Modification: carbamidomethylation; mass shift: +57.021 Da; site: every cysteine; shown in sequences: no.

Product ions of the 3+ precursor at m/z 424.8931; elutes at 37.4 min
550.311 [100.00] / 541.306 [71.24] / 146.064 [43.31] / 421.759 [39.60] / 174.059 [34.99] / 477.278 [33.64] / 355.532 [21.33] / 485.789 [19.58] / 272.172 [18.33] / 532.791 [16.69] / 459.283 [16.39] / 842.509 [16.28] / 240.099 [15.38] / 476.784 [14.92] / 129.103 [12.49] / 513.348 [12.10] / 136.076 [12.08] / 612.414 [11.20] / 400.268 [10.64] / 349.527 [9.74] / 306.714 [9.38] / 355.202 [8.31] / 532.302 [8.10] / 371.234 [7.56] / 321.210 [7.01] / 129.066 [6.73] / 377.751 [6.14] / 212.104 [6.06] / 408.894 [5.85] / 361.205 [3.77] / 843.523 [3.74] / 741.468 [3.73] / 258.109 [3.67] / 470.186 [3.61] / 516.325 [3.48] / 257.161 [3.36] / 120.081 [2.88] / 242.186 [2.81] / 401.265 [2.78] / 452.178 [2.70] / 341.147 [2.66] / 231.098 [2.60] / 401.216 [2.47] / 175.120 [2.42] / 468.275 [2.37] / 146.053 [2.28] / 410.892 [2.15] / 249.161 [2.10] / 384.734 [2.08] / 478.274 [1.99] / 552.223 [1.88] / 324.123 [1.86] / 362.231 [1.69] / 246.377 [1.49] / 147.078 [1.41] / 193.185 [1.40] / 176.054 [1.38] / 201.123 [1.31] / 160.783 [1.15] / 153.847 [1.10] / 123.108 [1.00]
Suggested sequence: [+42.0106]-MEQTEVLKPR - firm, 99%
Chemical formula: C54H93N15O18S
Theoretical neutral mass: 1271.6544 Da
Precursor mass error: +2.4 ppm
Share of listed intensity explained: 71%
Backbone bonds with an ion: 9 of 9
Taxon: Homo sapiens
Assigned peaks:
175.12	y1
272.17	y2
400.27	y3
513.35	y4
612.41	y5
306.71	y5 2+
741.47	y6
371.23	y6 2+
842.51	y7
421.76	y7 2+
485.79	y8 2+
550.31	y9 2+
174.06	b1
362.23	y6-H2O 2+
476.78	y8-H2O 2+
477.28	y8-NH3 2+
541.31	y9-H2O 2+
146.06	a1
231.10	internal TE
240.10	internal EQ-H2O
242.19	internal LK
258.11	internal EQ

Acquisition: The sample was sourced from Homo sapiens. Proteolysis: trypsin. Fragmentation used: HCD.